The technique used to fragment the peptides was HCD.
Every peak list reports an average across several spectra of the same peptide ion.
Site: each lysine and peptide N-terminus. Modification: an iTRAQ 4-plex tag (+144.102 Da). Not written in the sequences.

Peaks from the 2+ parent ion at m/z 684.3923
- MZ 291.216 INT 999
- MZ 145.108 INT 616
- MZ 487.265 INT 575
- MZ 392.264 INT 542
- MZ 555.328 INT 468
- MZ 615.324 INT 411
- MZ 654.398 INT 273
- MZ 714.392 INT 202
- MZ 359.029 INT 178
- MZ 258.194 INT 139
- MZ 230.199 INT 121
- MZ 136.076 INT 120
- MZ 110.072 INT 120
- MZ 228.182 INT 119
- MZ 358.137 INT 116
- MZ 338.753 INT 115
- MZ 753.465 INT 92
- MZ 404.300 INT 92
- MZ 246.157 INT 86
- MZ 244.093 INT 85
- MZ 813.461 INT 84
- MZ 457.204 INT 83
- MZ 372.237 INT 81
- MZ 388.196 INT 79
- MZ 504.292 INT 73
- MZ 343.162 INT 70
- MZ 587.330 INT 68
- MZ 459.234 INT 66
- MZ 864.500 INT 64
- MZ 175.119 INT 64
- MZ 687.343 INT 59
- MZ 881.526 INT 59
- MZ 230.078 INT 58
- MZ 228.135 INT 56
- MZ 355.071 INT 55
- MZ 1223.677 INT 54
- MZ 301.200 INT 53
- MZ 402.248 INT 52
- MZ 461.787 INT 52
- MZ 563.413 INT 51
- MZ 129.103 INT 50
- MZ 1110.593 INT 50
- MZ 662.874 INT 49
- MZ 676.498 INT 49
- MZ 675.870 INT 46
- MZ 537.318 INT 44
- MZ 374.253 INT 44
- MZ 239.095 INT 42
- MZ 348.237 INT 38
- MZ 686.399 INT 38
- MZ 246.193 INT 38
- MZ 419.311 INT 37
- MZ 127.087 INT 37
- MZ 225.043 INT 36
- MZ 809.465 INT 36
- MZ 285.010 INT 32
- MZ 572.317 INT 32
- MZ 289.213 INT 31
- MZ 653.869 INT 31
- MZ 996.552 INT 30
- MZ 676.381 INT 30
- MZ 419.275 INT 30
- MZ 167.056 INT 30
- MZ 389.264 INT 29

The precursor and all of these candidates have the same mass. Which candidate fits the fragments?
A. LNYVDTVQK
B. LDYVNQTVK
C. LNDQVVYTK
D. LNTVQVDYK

Option: C; peptide: LNDQVVYTK.

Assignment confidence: near certain, 99%
Annotated peaks:
* 291.22 = y1
* 392.26 = y2
* 555.33 = y3
* 654.40 = y4
* 753.47 = y5
* 881.53 = y6
* 996.55 = y7
* 1110.59 = y8
* 258.19 = b1
* 372.24 = b2
* 487.27 = b3
* 615.32 = b4
* 714.39 = b5
* 813.46 = b6
* 374.25 = y2-H2O
* 537.32 = y3-H2O
* 864.50 = y6-NH3
* 230.20 = a1
* 587.33 = a4
* 686.40 = a5
* 228.14 = int. QV
* 230.08 = int. ND
* 244.09 = int. DQ
* 343.16 = int. DQV
* 358.14 = int. NDQ
* 457.20 = int. NDQV
* 136.08 = imm(Y)
* 145.11 = tag ion